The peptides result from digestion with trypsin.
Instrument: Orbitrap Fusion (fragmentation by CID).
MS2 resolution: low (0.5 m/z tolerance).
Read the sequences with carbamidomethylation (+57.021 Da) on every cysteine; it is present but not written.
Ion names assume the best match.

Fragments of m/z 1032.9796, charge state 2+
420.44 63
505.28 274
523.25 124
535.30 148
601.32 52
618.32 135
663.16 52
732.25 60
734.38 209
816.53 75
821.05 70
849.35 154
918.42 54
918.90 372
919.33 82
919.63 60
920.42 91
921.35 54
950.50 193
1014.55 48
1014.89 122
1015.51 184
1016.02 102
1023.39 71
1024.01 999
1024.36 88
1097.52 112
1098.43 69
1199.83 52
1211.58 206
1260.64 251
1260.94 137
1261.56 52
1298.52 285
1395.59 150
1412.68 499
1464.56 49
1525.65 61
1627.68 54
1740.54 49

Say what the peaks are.
420.44,y3
535.30,y4
734.38,y6
849.35,y7
950.50,y8
1097.52,y9
1211.58,y10
1298.52,y11
1412.68,y12
1525.65,y13
920.42,y16 2+
1395.59,y12-NH3
523.25,b5-NH3
1627.68,b15-H2O
1024.01,prec-H2O 2+
1098.43,y9 iso1

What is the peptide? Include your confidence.
QPVNTINSNFTDAQDCIK
Estimated confidence: almost certain
Other possibilities: none

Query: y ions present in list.
y3, y4, y6, y7, y8, y9, y10, y11, y12, y13 and y16.